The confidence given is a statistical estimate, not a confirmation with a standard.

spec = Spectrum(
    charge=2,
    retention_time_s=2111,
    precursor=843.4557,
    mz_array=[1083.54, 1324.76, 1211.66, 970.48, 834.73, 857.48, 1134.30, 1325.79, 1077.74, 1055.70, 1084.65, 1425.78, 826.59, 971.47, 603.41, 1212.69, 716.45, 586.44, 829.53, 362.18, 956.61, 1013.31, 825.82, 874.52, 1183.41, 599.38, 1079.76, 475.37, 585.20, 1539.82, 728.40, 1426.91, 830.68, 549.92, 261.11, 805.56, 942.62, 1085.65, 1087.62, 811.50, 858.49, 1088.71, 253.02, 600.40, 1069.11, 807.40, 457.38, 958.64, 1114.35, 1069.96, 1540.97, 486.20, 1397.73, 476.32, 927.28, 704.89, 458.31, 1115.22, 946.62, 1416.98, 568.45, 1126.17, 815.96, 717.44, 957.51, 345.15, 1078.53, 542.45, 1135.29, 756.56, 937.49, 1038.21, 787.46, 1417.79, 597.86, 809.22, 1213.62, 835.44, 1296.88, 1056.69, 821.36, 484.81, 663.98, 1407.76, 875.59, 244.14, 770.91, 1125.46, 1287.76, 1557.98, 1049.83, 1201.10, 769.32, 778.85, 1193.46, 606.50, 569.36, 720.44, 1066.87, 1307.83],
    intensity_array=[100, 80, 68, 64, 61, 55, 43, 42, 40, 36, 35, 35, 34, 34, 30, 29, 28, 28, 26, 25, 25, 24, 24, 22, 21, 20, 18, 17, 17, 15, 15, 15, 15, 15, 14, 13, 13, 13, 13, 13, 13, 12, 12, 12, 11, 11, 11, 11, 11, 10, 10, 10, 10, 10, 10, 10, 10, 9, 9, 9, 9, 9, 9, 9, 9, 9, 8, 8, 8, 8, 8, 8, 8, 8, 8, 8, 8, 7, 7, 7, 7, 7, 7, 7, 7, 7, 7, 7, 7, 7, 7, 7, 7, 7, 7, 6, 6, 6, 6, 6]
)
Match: LREAEEEIIQLTNK
Posterior probability: 99%
Mods: none
Monoisotopic mass: 1684.8996 Da
Mass error: -1.6 ppm
Share of listed intensity explained: 55%
Bonds covered: 10 of 13
Species: Trypanosoma brucei
Precursor neutral mass: 1684.897 Da
Interpreted peaks:
1083.54  b9
1324.76  b11
1211.66  b10
970.48  b8
834.73  precursor-H2O^2
857.48  b7
1325.79  b11 13C
1084.65  b9 13C
1425.78  b12
971.47  b8 13C
603.41  y5
1212.69  b10 13C
716.45  y6
829.53  y7
362.18  y3
599.38  b5
475.37  y4
1539.82  b13
728.40  b6
1426.91  b12 13C
830.68  y7 13C
261.11  y2
1087.62  y9
811.50  y7-H2O
858.49  b7 13C
958.64  y8
1540.97  b13 13C
1397.73  a12
717.44  y6 13C
345.15  y3-NH3
542.45  b9^2
1407.76  b12-H2O
244.14  y2-NH3
1287.76  y11
606.50  b10^2
1307.83  b11-NH3

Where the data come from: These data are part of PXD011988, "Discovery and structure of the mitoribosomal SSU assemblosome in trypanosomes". Sample origin: Trypanosoma brucei brucei TREU927. Sample details: strain: TREU927; material: affinity-purified mitoribosomal small subunit assembly intermediate. Proteolytic enzyme: trypsin. Data acquired on LTQ Orbitrap Elite. Low-resolution MS/MS; allow 0.5 m/z on fragment masses.